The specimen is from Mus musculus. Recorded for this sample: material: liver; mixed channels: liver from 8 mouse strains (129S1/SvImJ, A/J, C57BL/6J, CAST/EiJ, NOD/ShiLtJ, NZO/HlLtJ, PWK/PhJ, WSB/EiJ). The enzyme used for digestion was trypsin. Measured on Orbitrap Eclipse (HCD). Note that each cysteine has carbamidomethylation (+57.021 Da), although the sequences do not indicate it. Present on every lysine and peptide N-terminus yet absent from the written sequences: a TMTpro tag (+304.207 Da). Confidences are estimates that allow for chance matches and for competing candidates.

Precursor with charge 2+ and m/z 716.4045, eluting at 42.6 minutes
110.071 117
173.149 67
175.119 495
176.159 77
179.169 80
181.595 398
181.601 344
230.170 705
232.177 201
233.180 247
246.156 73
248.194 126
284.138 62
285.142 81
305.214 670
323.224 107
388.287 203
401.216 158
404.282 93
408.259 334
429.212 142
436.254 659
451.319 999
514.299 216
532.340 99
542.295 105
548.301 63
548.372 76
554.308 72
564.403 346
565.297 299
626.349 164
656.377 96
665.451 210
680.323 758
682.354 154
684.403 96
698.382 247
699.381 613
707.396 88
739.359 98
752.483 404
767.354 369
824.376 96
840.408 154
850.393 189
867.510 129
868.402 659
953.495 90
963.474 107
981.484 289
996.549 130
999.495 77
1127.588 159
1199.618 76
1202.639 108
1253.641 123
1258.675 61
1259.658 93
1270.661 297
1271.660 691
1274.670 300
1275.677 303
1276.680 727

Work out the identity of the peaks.
451.319 = y1, 564.403 = y2, 665.451 = y3, 752.483 = y4, 867.510 = y5, 996.549 = y6, 436.254 = b1, 565.297 = b2, 680.323 = b3, 767.354 = b4, 868.402 = b5, 981.484 = b6, 850.393 = b5-H2O, 963.474 = b6-H2O, 408.259 = a1, 739.359 = a4, 840.408 = a5, 953.495 = a6, 707.396 = p-H2O²⁺, 305.214 = tag ion

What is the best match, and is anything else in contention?
MEDSTLK
How sure: 99%
Other candidates: none

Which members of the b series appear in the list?
b1, b2, b3, b4, b5 and b6.

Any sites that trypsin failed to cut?
No site was missed.

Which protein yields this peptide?
Sulfotransferase 1 family member D1 (Sult1d1, Q3UZZ6), residues 284 to 290.